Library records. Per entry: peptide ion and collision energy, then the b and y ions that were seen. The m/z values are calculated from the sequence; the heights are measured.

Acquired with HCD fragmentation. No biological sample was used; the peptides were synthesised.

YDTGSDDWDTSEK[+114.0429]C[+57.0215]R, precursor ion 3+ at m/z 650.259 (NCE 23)
175.119=20 y1
279.098=420 b2
335.150=60 y2
353.669=20 y4++
380.145=80 b3
397.185=40 y5++
447.709=80 y6++
505.222=20 y7++
524.199=10 b5
577.287=70 y3
598.262=50 y8++
655.775=40 y9++
706.330=70 y4
713.289=70 y10++
754.253=20 b7
756.805=140 y11++
785.315=340 y12++
793.362=100 y5
835.839=1000 y13++
893.353=310 y14++
894.410=100 y6
940.332=20 b8
1009.437=80 y7
1055.359=30 b9
1195.516=20 y8

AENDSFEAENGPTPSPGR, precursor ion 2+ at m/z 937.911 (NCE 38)
175.119=180 y1
201.087=400 b2
232.140=60 y2
315.130=100 b3
329.193=730 y3
416.225=110 y4
430.157=120 b4
513.278=1000 y5
517.189=60 b5
614.326=60 y6
664.257=50 b6
711.378=340 y7
768.400=630 y8
793.300=20 b7
882.443=560 y9
1011.485=480 y10
1082.522=720 y11
1211.565=480 y12
1358.634=290 y13
1445.666=150 y14
1560.693=40 y15

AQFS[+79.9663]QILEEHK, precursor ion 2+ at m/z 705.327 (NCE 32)
147.113=210 y1
200.103=1000 b2
284.172=460 y2
347.171=100 b3
413.214=240 y3
542.257=410 y4
655.341=730 y5
755.312=60 b6
768.425=360 y6
896.484=110 y7
1063.482=120 y8
1210.550=90 y9

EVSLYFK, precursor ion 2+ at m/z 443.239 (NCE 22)
147.113=110 y1
229.118=90 b2
285.668=20 y4++
294.181=430 y2
329.184=240 y5++
378.718=10 y6++
457.245=1000 y3
570.329=200 y4
657.361=870 y5
756.429=20 y6

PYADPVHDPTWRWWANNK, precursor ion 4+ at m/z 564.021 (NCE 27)
147.113=125 y1
261.123=188 b2
261.156=62 y2
332.160=62 b3
390.687=125 b7++
447.187=625 b4
448.201=375 b8++
537.592=500 y12+++
544.240=125 b5
602.966=875 y14+++
641.308=62 y15+++
643.309=188 b6
664.987=500 y16+++
679.841=1000 y10++
719.341=562 y17+++
737.355=375 y11++
805.884=375 y12++
903.945=62 y14++

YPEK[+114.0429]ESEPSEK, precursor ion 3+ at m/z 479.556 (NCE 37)
147.113=220 y1
230.624=250 y4++
261.123=80 b2
276.155=140 y2
363.187=330 y3
390.166=50 b3
460.240=1000 y4
589.283=60 y5
637.299=60 y10++
676.315=190 y6
761.346=40 b5
805.357=130 y7
1047.495=30 y8
1176.538=20 y9

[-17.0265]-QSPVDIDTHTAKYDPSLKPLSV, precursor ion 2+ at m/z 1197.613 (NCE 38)
205.118=273 y2
296.124=382 b3
318.202=91 y3
395.193=528 b4
415.255=673 y4
510.219=1000 b5
543.350=309 y5
623.304=273 b6
839.378=146 b8
840.519=236 y8
976.437=273 b9
1077.485=291 b10
1148.522=164 b11
1276.617=146 b12
1439.680=73 b13
1554.707=382 b14

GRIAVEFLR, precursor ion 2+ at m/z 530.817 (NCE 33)
175.119=1000 y1
214.130=270 b2
288.203=50 y2
313.685=20 b6++
327.214=40 b3
387.219=40 b7++
398.251=40 b4
435.271=400 y3
497.319=140 b5
502.306=90 y8++
564.314=260 y4
626.362=750 b6
663.382=370 y5
734.420=770 y6
773.430=660 b7
847.504=710 y7
886.515=390 b8